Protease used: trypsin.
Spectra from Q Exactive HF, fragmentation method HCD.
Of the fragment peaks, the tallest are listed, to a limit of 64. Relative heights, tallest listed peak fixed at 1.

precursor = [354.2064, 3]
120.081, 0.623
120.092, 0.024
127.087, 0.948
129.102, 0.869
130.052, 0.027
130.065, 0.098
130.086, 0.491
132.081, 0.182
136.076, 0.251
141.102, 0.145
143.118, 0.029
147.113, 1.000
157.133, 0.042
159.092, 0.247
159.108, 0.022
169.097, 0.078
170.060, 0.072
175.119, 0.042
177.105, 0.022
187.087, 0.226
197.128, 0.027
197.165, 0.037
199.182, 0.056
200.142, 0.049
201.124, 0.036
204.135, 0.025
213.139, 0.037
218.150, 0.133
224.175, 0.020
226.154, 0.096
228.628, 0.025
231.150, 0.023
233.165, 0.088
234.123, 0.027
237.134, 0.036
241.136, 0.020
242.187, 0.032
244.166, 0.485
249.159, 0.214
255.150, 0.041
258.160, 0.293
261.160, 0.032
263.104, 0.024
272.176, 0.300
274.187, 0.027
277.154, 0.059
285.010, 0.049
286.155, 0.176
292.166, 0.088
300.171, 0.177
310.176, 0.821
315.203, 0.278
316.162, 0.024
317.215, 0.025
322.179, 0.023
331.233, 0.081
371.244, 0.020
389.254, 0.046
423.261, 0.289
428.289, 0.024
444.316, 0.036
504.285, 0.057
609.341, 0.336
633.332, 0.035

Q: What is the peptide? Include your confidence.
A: KLFDEIAPK 99%

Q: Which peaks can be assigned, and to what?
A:
y_1: 147.113
y_2: 244.166
y_3: 315.203
y_4: 428.289
b_2: 242.187
b_3: 389.254
b_4: 504.285
b_5: 633.332
y_1-H2O: 129.102
y_1-NH3: 130.086
y_2-H2O: 226.154
b_2-H2O: 224.175
b_3-H2O: 371.244
immonium F: 120.081

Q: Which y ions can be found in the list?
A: y1, y2, y3 and y4.

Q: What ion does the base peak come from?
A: The ion at m/z 147.113 is y_1, corresponding to the last residue (K), charge 1+.

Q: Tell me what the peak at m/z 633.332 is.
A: The peak at m/z 633.332 belongs to b_5, i.e. the first 5 residues (KLFDE), charge 1+.